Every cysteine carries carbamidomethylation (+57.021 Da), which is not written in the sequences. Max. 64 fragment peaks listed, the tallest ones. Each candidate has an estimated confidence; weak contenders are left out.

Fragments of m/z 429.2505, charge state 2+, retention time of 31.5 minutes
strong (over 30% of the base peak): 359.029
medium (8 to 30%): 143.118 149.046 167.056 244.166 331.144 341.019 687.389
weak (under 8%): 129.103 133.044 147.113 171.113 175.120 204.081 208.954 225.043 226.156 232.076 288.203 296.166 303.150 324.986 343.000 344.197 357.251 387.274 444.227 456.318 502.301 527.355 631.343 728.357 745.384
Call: AVCAVLPK
Match probability: 99%
Not ruled out: none in contention
PTMs: only the fixed ones | Precursor error: +2.8 ppm | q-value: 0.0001 | Measured neutral mass: 856.486 Da
Explained peaks:
- y1+ +K, 147.11
- y2+ +P, 244.17
- y3+ +L, 357.25
- y4+ +V, 456.32
- y5+ +A, 527.36
- y6+ +C, 687.39
- y6++, 344.20
- b2+ +AV, 171.11
- b3+ +C, 331.14
- y1-H2O+, 129.10
- y2-H2O+, 226.16
- a2+, 143.12
- a3+, 303.15
- internal CAVL, 444.23
- imm(C(cam)), 133.04
Probably mixed in: INEDVLR/2 at m/z 429.74, with y1+ 175.12, y2+ 288.20, y3+ 387.27, y4+ 502.30, y5+ 631.34, y6+ 745.38

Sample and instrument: Taxonomy: Brucella abortus. The sample: strain: 104-M; material: cells. Enzyme used for proteolysis: trypsin. The measurements were made on Q Exactive.